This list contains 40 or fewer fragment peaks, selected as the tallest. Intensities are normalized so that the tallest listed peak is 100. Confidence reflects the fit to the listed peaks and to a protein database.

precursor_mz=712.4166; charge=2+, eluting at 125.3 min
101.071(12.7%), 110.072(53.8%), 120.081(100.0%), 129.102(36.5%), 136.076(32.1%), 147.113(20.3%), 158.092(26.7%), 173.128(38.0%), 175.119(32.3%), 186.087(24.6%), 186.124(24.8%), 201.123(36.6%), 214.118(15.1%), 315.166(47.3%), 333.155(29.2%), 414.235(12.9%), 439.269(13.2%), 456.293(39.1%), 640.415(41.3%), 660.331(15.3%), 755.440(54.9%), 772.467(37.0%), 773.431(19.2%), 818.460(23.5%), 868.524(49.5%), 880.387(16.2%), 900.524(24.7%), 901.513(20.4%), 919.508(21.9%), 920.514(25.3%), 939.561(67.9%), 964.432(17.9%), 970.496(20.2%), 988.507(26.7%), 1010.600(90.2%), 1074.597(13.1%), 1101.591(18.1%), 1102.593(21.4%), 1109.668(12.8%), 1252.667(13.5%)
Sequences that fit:
- SLNVAALDALPALR: confident, 99%
Mass error: -0.6 ppm
Explained intensity: 48%
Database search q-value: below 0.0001
From protein: Leucine-rich repeat-containing protein 38 (Lrrc38, A2VDH3)
Protein positions: 170-183
Protein's organism: Mus musculus
Order not shown by the fragments: S1-L2, A9-L10, P11-L13
Annotated peaks:
101.071(12.7%) [unassigned], 110.072(53.8%) [unassigned], 120.081(100.0%) [unassigned], 129.102(36.5%) [unassigned], 136.076(32.1%) [unassigned], 147.113(20.3%) [unassigned], 158.092(26.7%) [y1-NH3], 173.128(38.0%) [a2], 175.119(32.3%) [y1], 186.087(24.6%) [unassigned], 186.124(24.8%) [internal NV-CO], 201.123(36.6%) [b2], 214.118(15.1%) [internal NV], 315.166(47.3%) [b3], 333.155(29.2%) [unassigned], 414.235(12.9%) [b4], 439.269(13.2%) [y4-NH3], 456.293(39.1%) [y4], 640.415(41.3%) [y6], 660.331(15.3%) [unassigned], 755.440(54.9%) [y7], 772.467(37.0%) [unassigned], 773.431(19.2%) [unassigned], 818.460(23.5%) [unassigned], 868.524(49.5%) [y8], 880.387(16.2%) [unassigned], 900.524(24.7%) [unassigned], 901.513(20.4%) [unassigned], 919.508(21.9%) [unassigned], 920.514(25.3%) [unassigned], 939.561(67.9%) [y9], 964.432(17.9%) [unassigned], 970.496(20.2%) [unassigned], 988.507(26.7%) [unassigned], 1010.600(90.2%) [y10], 1074.597(13.1%) [unassigned], 1101.591(18.1%) [unassigned], 1102.593(21.4%) [unassigned], 1109.668(12.8%) [y11], 1252.667(13.5%) [unassigned]
Further peaks fit a co-eluting peptide: STTLRVDQSILTGESVSVIK, 3+, precursor 711.73. Ions: y1 147.113, y8 818.460, y9 919.508, b9 988.507, b10 1101.591

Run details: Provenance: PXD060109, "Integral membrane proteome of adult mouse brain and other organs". Source organism: Mus musculus. The proteins underwent trypsin digestion.